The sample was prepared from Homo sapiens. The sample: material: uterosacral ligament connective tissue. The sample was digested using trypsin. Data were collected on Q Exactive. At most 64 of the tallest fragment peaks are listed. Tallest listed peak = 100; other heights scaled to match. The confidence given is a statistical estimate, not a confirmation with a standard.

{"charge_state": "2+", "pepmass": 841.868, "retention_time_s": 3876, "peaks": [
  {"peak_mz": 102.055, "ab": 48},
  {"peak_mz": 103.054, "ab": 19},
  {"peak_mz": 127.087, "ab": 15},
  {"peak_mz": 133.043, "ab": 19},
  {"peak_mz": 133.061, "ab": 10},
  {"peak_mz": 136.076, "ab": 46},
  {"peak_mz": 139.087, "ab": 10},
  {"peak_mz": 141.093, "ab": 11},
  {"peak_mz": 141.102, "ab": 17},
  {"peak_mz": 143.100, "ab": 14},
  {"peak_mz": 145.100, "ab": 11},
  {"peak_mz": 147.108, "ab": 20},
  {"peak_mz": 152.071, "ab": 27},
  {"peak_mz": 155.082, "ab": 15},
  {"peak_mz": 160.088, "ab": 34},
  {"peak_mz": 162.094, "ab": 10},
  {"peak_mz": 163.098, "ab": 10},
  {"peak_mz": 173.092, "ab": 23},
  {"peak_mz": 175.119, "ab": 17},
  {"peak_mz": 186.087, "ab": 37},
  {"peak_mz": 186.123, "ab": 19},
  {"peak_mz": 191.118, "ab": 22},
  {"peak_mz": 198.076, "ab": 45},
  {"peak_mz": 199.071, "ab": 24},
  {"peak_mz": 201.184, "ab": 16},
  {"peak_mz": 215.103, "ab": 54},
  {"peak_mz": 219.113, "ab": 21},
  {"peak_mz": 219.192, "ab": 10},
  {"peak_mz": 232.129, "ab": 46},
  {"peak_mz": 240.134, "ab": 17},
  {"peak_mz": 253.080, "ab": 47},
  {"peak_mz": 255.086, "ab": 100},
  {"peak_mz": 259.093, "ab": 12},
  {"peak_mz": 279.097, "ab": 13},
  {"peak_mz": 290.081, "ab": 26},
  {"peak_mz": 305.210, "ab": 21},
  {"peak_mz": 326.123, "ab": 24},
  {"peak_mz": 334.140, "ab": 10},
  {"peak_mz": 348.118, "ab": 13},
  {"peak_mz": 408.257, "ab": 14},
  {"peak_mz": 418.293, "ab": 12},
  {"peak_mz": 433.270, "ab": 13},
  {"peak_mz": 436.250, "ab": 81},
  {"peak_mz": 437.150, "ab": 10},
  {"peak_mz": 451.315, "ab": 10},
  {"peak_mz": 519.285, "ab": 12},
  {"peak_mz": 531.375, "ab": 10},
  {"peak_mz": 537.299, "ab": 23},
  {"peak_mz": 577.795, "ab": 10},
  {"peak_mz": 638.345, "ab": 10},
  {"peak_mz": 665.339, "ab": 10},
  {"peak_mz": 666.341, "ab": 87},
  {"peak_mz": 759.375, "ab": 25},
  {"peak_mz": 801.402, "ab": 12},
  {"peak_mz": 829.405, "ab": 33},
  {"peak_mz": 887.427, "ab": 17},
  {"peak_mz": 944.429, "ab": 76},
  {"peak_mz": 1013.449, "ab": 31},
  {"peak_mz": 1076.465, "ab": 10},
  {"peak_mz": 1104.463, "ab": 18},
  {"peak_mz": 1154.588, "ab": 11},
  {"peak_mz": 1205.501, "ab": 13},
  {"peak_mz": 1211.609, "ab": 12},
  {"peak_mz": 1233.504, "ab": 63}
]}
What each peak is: 232.13 [y2], 436.25 [b1], 537.30 [b2], 666.34 [b3], 829.41 [b4], 944.43 [b5], 1104.46 [b6], 1233.50 [b7], 215.10 [y2-NH3], 519.29 [b2-H2O], 408.26 [a1], 638.35 [a3], 1076.47 [a6], 1205.50 [a7], 437.15 [int. C[Carbamidomethyl]EF], 102.06 [immonium E], 133.04 [immonium C(cam)], 136.08 [immonium Y], 305.21 [whole tag]
Assignment: [iTRAQ8plex]-MTEYDC[Carbamidomethyl]EFANV
Est. probability: 0.99
Mods: an iTRAQ 8-plex tag on the N-terminus and carbamidomethylation on C6
Formula: C65[13C]7H107N16[15N]O25S2
Monoisotopic mass: 1681.7271 Da
Explained intensity: 43%
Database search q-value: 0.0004
Protein's organism: Homo sapiens
Precursor neutral mass: 1681.721 Da